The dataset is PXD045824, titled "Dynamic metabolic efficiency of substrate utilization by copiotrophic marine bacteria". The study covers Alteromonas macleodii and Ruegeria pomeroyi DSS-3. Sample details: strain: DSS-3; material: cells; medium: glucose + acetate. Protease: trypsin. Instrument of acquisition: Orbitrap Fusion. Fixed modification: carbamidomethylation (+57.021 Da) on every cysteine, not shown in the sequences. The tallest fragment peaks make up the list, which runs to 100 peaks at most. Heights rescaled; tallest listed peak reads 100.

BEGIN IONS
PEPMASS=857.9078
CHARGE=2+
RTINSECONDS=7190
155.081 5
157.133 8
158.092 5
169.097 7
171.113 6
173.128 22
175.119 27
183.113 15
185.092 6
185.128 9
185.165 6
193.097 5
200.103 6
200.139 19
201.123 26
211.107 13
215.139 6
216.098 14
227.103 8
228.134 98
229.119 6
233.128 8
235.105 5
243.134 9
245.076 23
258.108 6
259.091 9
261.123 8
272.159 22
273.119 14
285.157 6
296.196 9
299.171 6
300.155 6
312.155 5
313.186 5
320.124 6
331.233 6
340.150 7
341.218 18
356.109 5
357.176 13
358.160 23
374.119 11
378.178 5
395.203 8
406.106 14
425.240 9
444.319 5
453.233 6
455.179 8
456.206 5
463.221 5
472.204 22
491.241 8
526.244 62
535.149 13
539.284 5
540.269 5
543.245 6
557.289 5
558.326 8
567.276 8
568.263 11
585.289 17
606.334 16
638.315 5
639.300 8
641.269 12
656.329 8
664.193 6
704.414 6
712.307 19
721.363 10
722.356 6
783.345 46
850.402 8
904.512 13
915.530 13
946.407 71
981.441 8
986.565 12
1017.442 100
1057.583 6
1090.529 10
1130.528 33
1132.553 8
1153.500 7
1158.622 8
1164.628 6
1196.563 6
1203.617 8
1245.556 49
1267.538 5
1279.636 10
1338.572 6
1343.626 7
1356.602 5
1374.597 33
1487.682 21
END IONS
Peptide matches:
  INLEDIAYAADMGYR (almost certain)
Modified residues: none
Elemental formula: C75H115N19O25S
Precursor error: -1.3 ppm
Intensity explained: 61%
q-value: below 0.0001
Protein match: Homoserine dehydrogenase (hom, Q5LSN3)
Residues: 233-247
Measured neutral mass: 1713.801 Da
Residues whose order the peaks leave open: I1-N2, G13-Y14
Matched peaks:
157.133,internal IA-28
158.092,y(1)-17
175.119,y(1)
185.128,internal IA
200.139,a(2)
211.107,b(2)-17
215.139,internal LE-28
228.134,b(2)
229.119,internal DI
235.105,internal AY
243.134,internal LE
245.076,internal ED
258.108,internal AAD
300.155,internal DIA
340.150,internal LED-18
341.218,b(3)
357.176,internal NLE
358.160,internal LED
378.178,y(3)-17
395.203,y(3)
453.233,b(4)-17
463.221,internal DIAY
472.204,internal NLED
526.244,y(4)
557.289,a(5)
567.276,b(5)-18
568.263,b(5)-17
585.289,b(5)
641.269,y(5)
712.307,y(6)
783.345,y(7)
946.407,y(8)
1017.442,y(9)
1130.528,y(10)
1245.556,y(11)
1374.597,y(12)
1487.682,y(13)
Probable co-eluting peptide: SIALYDKIPYFTTAAGSNAAALAIK, charge 3, m/z 857.47; its peaks: b(2) 201.123, b(3) 272.159, y(3) 331.233, y(4) 444.319, b(8) 904.512, y(10) 915.530, y(11) 986.565, b(10) 1164.628